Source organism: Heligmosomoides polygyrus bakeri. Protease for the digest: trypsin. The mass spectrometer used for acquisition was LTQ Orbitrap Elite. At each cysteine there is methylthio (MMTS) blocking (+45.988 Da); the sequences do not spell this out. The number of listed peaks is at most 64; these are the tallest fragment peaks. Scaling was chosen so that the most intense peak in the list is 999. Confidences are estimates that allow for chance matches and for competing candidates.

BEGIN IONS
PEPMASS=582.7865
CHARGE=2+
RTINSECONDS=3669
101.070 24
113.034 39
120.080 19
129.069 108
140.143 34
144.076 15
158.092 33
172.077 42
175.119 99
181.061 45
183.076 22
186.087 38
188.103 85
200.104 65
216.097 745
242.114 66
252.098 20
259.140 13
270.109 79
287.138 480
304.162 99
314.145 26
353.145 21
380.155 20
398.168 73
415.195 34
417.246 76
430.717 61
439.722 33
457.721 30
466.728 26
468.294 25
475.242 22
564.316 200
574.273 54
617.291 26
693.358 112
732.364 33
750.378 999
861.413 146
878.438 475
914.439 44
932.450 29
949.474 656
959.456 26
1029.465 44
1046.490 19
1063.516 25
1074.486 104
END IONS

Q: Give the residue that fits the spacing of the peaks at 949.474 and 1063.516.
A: They sit 114.042 apart, and that matches asparagine (N) (residue mass 114.043).

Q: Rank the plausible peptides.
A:
  TNAQGEFELR [almost certain, 99%]

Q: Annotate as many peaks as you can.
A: {"175.119": "y1", "417.246": "y3", "564.316": "y4", "693.358": "y5", "750.378": "y6", "878.438": "y7", "439.722": "y7^2+", "949.474": "y8", "475.242": "y8^2+", "1063.516": "y9", "216.097": "b2", "287.138": "b3", "415.195": "b4", "158.092": "y1-NH3", "732.364": "y6-H2O", "861.413": "y7-NH3", "430.717": "y7-H2O^2+", "932.450": "y8-NH3", "466.728": "y8-NH3^2+", "1046.490": "y9-NH3", "270.109": "b3-NH3", "398.168": "b4-NH3", "188.103": "a2", "259.140": "a3", "574.273": "prec-NH3^2+", "186.087": "int(NA)", "200.104": "int(AQ)", "314.145": "int(NAQ)", "101.070": "immonium Q", "120.080": "immonium F"}

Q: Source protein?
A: Transthyretin-like family protein (HPBE_LOCUS4367, A0A183FDM9), residues 64 to 73.

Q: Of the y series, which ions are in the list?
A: y1, y3, y4, y5, y6, y7, y8 and y9.